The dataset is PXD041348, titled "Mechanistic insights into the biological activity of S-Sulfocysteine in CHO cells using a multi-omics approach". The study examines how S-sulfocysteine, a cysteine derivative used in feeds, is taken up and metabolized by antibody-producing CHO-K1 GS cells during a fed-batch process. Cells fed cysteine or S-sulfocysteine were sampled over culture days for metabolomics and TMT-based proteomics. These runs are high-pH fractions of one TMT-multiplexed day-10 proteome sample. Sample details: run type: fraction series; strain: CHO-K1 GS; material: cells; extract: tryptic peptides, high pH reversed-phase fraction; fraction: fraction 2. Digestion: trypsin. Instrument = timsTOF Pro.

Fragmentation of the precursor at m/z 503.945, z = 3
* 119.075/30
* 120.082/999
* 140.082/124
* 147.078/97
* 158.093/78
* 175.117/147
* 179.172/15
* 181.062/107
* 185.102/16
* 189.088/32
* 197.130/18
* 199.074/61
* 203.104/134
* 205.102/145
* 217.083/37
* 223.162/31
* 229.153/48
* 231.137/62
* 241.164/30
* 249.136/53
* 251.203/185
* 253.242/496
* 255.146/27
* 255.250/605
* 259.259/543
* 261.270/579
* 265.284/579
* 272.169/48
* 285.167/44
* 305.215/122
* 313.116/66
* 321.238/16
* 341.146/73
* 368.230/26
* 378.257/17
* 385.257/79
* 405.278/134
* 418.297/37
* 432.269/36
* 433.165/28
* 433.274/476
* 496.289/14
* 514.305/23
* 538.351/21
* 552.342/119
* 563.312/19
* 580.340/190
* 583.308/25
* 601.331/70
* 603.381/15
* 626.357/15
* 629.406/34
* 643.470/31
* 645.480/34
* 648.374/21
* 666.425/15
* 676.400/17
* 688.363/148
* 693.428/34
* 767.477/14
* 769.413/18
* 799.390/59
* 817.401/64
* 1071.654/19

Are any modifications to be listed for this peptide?
Reportable modification: yes; a TMTpro tag on the N-terminus.

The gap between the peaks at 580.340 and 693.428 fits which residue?
A gap of 113.088 fits leucine or isoleucine (L/I), residue mass 113.084.

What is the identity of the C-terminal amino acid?
Arginine (R)

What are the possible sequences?
(+304.21)-QFLESSELPR (confident, 99%)

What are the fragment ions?
120.08 -> imm. F; 433.27 -> b1; 580.34 -> b2; 688.36 -> y6; 175.12 -> y1; 405.28 -> a1; 305.22 -> intact tag; 552.34 -> a2; 385.26 -> y3; 158.09 -> y1-NH3; 601.33 -> y5; 817.40 -> y7; 799.39 -> y7-H2O; 249.14 -> y4-NH3++; 272.17 -> y2; 693.43 -> b3; 255.15 -> y2-NH3; 368.23 -> y3-NH3; 514.31 -> y4; 563.31 -> b2-NH3; 676.40 -> b3-NH3; 496.29 -> y4-H2O

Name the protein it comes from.
Sorting nexin-2 (Snx2, A0A9J7FG54), residues 260 to 269; it is shared, with other genes numbering 1.

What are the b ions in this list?
b1, b2 and b3.

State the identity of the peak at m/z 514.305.
The identity of the m/z 514.305 peak is y4: the last 4 residues (ELPR), charge 1+.

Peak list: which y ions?
y1, y2, y3, y4, y5, y6 and y7.